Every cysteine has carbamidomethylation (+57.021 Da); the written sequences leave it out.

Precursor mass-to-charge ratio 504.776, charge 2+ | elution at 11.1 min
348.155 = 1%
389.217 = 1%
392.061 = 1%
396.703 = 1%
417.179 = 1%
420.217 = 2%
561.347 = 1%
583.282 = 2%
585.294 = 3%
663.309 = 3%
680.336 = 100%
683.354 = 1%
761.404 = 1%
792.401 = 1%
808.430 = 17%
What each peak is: 420.217 y(4) | 583.282 y(5) +Y | 680.336 y(6) +P | 808.430 y(7) +K | 663.309 y(6)-NH3 | 348.155 int. PYS | 389.217 int. KPY
Assignment: SLKPYSSAR (very strong)
Elemental formula: C44H73N13O14; Calculated mass: 1007.5400 Da; Matched intensity: 92%; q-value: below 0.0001; Organism: Flavobacterium johnsoniae

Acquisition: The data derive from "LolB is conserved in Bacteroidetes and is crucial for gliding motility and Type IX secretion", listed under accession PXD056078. Biological source: Flavobacterium johnsoniae. The digesting enzyme was trypsin. Note that the instrument was timsTOF Pro.